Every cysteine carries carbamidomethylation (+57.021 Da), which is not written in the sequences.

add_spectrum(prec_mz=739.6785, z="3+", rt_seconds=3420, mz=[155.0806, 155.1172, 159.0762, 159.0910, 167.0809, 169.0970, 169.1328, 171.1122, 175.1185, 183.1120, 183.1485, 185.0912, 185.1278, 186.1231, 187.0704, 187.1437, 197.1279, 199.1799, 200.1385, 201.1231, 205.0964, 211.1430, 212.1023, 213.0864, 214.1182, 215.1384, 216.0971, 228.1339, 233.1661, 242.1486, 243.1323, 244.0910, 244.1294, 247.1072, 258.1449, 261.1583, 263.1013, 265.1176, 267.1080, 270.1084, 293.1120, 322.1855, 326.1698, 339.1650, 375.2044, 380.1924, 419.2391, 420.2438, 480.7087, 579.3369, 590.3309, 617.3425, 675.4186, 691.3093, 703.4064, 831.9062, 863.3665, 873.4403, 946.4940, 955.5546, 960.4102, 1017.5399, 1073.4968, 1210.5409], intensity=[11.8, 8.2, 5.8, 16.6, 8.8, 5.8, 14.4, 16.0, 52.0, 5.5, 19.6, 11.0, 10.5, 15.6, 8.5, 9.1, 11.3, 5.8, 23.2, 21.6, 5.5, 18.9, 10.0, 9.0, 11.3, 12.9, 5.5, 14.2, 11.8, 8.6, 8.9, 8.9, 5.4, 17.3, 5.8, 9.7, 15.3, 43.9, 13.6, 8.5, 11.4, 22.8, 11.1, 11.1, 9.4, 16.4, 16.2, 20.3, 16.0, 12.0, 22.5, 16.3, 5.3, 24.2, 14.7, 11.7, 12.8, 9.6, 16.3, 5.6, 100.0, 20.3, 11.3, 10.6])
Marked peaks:
y1 +R 175.1185
y7 691.3093
y10 +PGD 960.4102
y10^2+ 480.7087
y11 +I 1073.4968
y16^2+ 831.9062
b2 +EY 293.1120
a2 265.1176
PGD internal 270.1084
DPL internal 326.1698
LEH internal 380.1924
PLLEH internal 590.3309
Interpretation: EYFDPLLEHIPGDGSNSGNR (90%)
From protein: FAD-binding FR-type domain-containing protein (PTTT1_LOCUS11373, A0A8J9X4H4)
Protein positions: 610-629
Measured neutral mass: 2216.014 Da
Stretches of unproven order: E1-Y2, F3-D4, P5-H9, P11-D13, G14-N19
Probable second peptide in the scan: GTGFVASEIPFTPR/2 at m/z 739.89, with b2 159.0762, b3 216.0971, y5 617.3425, y8 946.4940, y9 1017.5399

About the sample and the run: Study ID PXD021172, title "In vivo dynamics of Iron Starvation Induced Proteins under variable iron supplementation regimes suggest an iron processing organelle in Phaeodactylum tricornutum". Source organism: Phaeodactylum tricornutum. Conditions of this sample: material: cells. Peptides were generated by digestion with trypsin. The instrument in this experiment was Q Exactive Plus.